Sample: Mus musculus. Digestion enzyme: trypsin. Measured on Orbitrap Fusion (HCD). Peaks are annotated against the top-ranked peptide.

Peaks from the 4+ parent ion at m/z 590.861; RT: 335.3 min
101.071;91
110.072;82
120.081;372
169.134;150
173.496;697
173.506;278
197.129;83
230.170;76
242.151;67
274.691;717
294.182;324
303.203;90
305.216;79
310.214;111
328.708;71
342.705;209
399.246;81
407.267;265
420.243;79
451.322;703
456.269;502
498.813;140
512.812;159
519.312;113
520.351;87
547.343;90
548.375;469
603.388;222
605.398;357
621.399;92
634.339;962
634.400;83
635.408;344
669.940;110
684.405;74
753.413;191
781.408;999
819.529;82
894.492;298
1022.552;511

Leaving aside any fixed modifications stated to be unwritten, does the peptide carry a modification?
Yes: a TMTpro tag on the N-terminus and a TMTpro tag on K16.

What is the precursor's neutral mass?
2359.415 Da, obtained as 4 × (m/z − 1.00728).

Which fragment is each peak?
y1 +K[+304.2071]	451.322
y2 +P	548.375
y2(2+)	274.691
y3 +G	605.398
y3(2+)	303.203
y5 +TL	819.529
y10(2+)	669.940
b1 +[+304.2071]-D	420.243
b2 +V	519.312
b3 +D	634.339
b4 +F	781.408
b5 +I	894.492
b6 +Q	1022.552
a4	753.413
internal-PV-CO	169.134
internal-PV	197.129
internal-IQ	242.151
internal-PPV	294.182
internal-PVL	310.214
internal-PPVL	407.267
internal-PPVLL	520.351
internal-PPVLLT	621.399
imm Q	101.071
imm F	120.081
intact tag	305.216

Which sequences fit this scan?
[+304.2071]-DVDFIQPPVLLTLGPK[+304.2071]
Reliability: 99%

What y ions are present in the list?
y1, y2, y3, y5 and y10.

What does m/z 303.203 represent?
The identity of the m/z 303.203 peak is y3(2+): the last 3 residues (GPK), charge 2+.